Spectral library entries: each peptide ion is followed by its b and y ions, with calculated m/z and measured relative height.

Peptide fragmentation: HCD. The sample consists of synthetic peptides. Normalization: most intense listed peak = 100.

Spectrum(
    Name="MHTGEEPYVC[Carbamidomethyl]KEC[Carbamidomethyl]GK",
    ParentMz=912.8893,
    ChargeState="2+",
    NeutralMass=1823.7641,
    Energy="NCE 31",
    msms=[(147.113, 1, "y1"), (204.134, 4, "y2"), (269.107, 100, "b2"), (364.165, 19, "y3"), (370.154, 25, "b3"), (427.176, 3, "b4"), (493.208, 11, "y4"), (556.218, 12, "b5"), (570.762, 3, "y9++"), (621.302, 11, "y5"), (685.261, 27, "b6"), (728.316, 1, "y12++"), (731.310, 2, "b12++"), (778.840, 18, "y13++"), (781.333, 29, "y6"), (811.326, 4, "b13++"), (839.837, 3, "b14++"), (847.369, 23, "y14++"), (880.402, 11, "y7"), (945.377, 5, "b8"), (1043.465, 4, "y8"), (1044.446, 12, "b9"), (1140.518, 56, "y9"), (1204.476, 3, "b10"), (1269.560, 13, "y10"), (1332.571, 2, "b11"), (1398.603, 4, "y11"), (1455.624, 23, "y12"), (1461.614, 3, "b12"), (1556.672, 41, "y13")]
)

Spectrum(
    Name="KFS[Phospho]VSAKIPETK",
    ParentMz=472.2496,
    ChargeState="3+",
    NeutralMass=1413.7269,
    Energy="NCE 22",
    msms=[(147.113, 13, "y1"), (237.632, 12, "y4++"), (248.160, 99, "y2"), (276.171, 4, "b2"), (294.174, 9, "y5++"), (358.221, 6, "y6++"), (393.740, 5, "y7++"), (414.704, 6, "b7++"), (437.256, 7, "y8++"), (471.246, 35, "b8++"), (474.256, 100, "y4"), (486.790, 15, "y9++"), (570.289, 17, "y10++"), (584.294, 76, "b10++"), (587.340, 23, "y5"), (634.818, 8, "b11++"), (643.823, 22, "y11++"), (700.307, 11, "b6"), (828.402, 20, "b7"), (941.486, 4, "b8")]
)

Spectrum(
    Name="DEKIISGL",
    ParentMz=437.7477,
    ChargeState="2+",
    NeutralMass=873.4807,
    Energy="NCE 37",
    msms=[(132.102, 100, "y1"), (189.123, 62, "y2"), (245.077, 13, "b2"), (276.155, 13, "y3"), (373.172, 18, "b3"), (389.239, 3, "y4"), (486.256, 44, "b4"), (599.340, 3, "b5"), (630.419, 5, "y6")]
)

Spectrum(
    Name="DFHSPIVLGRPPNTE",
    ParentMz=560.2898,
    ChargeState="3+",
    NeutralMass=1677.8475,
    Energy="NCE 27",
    msms=[(148.060, 34, "y1"), (249.108, 24, "y2"), (263.103, 1, "b2"), (292.627, 3, "b5++"), (349.169, 5, "b6++"), (398.703, 14, "b7++"), (400.162, 17, "b3"), (442.235, 22, "y8++"), (455.245, 5, "b8++"), (460.204, 2, "y4"), (487.194, 32, "b4"), (491.769, 3, "y9++"), (557.257, 33, "y5"), (561.806, 33, "b10++"), (584.246, 6, "b5"), (610.333, 2, "b11++"), (697.330, 81, "b6"), (708.883, 2, "y13++"), (713.358, 5, "y6"), (715.881, 28, "b13++"), (766.404, 16, "b14++"), (770.379, 100, "y7"), (796.399, 64, "b7"), (883.463, 61, "y8"), (909.483, 2, "b8"), (982.532, 11, "y9")]
)

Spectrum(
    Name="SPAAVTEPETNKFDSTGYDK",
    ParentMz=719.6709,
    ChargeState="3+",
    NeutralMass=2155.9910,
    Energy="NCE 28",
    msms=[(147.113, 8, "y1"), (185.092, 35, "b2"), (256.129, 52, "b3"), (262.140, 7, "y2"), (327.166, 61, "b4"), (426.235, 23, "b5"), (482.225, 3, "y4"), (527.282, 3, "b6"), (656.325, 4, "b7"), (670.304, 12, "y6"), (751.344, 100, "y13++"), (785.331, 9, "y7"), (815.865, 19, "y14++"), (866.389, 100, "y15++"), (866.905, 85, "b17++"), (915.923, 76, "y16++"), (932.400, 21, "y8"), (951.442, 78, "y17++"), (986.960, 53, "y18++"), (1035.487, 3, "y19++"), (1060.495, 4, "y9"), (1174.537, 3, "y10"), (1275.585, 3, "y11"), (1501.681, 13, "y13")]
)

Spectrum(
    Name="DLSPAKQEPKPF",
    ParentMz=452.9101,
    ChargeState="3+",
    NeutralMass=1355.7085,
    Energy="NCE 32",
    msms=[(166.086, 23, "y1"), (229.118, 28, "b2"), (244.647, 2, "y4++"), (263.139, 100, "y2"), (316.150, 5, "b3"), (391.234, 4, "y3"), (437.245, 7, "y7++"), (472.764, 5, "y8++"), (488.287, 13, "y4"), (521.290, 35, "y9++"), (564.806, 27, "y10++"), (612.335, 2, "b6"), (617.329, 4, "y5"), (745.388, 5, "y6"), (873.483, 6, "y7"), (944.520, 5, "y8"), (1041.573, 1, "y9")]
)

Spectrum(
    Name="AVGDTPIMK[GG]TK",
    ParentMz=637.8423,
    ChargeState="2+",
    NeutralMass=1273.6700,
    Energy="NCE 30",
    msms=[(147.113, 4, "y1"), (171.113, 27, "b2"), (228.134, 5, "b3"), (248.160, 7, "y2"), (343.161, 8, "b4"), (416.241, 20, "y6++"), (444.209, 13, "b5"), (466.765, 8, "y7++"), (490.298, 16, "y3"), (552.790, 3, "y9++"), (602.324, 4, "y10++"), (621.339, 22, "y4"), (734.423, 8, "y5"), (831.476, 100, "y6"), (932.523, 24, "y7"), (1047.550, 8, "y8"), (1104.572, 65, "y9")]
)

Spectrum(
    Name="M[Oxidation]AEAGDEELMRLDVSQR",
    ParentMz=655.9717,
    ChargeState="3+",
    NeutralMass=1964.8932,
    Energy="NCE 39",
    msms=[(175.119, 88, "y1"), (219.080, 63, "b2"), (303.178, 8, "y2"), (348.122, 31, "b3"), (359.198, 23, "y6++"), (390.210, 18, "y3"), (437.249, 8, "y7++"), (489.278, 100, "y4"), (559.311, 24, "y9++"), (604.305, 27, "y5"), (623.832, 36, "y10++"), (688.354, 75, "y11++"), (717.389, 26, "y6"), (745.867, 18, "y12++"), (774.378, 59, "y13++"), (809.896, 63, "y14++"), (873.490, 5, "y7"), (874.418, 37, "y15++"), (909.936, 18, "y16++")]
)

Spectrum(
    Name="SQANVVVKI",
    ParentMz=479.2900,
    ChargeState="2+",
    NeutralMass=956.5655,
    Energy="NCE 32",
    msms=[(132.102, 9, "y1"), (216.098, 100, "b2"), (260.197, 89, "y2"), (287.135, 16, "b3"), (359.265, 36, "y3"), (401.178, 7, "b4"), (435.774, 2, "y8++"), (458.334, 23, "y4"), (500.246, 13, "b5"), (557.402, 13, "y5"), (599.315, 8, "b6"), (671.445, 20, "y6"), (698.383, 4, "b7"), (742.482, 83, "y7")]
)